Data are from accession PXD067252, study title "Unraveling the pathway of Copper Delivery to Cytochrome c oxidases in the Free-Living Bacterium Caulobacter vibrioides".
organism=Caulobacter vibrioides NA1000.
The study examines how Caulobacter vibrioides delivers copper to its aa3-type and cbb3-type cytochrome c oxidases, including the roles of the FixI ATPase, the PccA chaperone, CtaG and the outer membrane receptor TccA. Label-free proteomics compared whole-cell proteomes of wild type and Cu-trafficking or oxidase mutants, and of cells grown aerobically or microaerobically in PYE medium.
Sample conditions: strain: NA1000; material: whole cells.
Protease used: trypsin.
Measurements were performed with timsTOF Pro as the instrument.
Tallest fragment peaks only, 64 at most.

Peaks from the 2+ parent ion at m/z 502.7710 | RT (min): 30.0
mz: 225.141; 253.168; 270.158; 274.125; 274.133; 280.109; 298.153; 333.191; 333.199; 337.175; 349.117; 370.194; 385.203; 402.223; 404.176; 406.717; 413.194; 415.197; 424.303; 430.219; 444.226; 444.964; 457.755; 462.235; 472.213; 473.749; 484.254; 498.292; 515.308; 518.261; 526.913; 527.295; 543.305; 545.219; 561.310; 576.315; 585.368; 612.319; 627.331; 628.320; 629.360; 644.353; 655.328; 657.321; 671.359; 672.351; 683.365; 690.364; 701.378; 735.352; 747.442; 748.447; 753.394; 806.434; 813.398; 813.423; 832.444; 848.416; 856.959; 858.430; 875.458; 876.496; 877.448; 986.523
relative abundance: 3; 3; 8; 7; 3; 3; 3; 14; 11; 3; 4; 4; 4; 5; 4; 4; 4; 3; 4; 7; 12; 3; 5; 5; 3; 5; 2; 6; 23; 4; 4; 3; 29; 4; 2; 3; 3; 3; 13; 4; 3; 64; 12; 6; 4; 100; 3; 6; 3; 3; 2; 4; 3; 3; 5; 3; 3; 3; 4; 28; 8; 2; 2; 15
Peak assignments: y2 = 333.191, y3 = 462.235, y5 = 735.352, b3 = 430.219, b4 = 543.305, b5 = 672.351, b6 = 858.430, y3-H2O = 444.226, b2-NH3 = 253.168, b3-NH3 = 413.194, b5-NH3 = 655.328, a3 = 402.223, a4 = 515.308, a5 = 644.353
Matches:
* RIC(+57.02)LEWK [secure]
Precursor error: +0.1 ppm | Intensity explained: 59% | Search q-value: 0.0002 | From protein: GT1-family glycosyltransferase (CCNA_03455, A0A0H3CEZ7) | Residues: 90-96 | Species: Caulobacter vibrioides